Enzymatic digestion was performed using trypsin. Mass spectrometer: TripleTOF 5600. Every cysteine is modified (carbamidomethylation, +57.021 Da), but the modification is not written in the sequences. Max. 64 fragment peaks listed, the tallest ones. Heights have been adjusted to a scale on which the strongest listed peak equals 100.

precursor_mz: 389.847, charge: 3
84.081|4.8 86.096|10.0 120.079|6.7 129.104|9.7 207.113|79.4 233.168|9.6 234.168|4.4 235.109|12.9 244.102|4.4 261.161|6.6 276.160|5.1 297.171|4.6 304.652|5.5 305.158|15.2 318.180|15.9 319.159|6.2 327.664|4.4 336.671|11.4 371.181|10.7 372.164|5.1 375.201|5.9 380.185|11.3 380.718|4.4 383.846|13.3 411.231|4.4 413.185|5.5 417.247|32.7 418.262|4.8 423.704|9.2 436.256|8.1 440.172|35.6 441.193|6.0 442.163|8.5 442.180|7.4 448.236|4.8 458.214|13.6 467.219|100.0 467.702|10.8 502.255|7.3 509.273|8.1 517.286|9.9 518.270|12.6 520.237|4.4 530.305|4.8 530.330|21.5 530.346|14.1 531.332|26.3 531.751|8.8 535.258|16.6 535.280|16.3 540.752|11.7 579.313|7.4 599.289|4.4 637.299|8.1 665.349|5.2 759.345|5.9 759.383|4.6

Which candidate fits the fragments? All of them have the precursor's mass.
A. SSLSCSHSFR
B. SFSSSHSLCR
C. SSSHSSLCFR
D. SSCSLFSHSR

Answer: B, SFSSSHSLCR. Tally of matched b and y ions: 1 for A, 9 for B, 1 for C and 1 for D.

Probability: 99%
Annotation: Imm-L/I at 86.096; Imm-F at 120.079; a_2 at 207.113; b_2 at 235.109; y_5-H2O 2+ at 327.664; y_5 2+ at 336.671; y_6-H2O 2+ at 371.181; y_6 2+ at 380.185; prec-H2O 3+ at 383.846; y_7 2+ at 423.704; y_3 at 448.236; y_8-H2O 2+ at 458.214; y_8 2+ at 467.219; y_9-H2O 2+ at 531.751; y_4 at 535.258; y_9 2+ at 540.752; y_6 at 759.345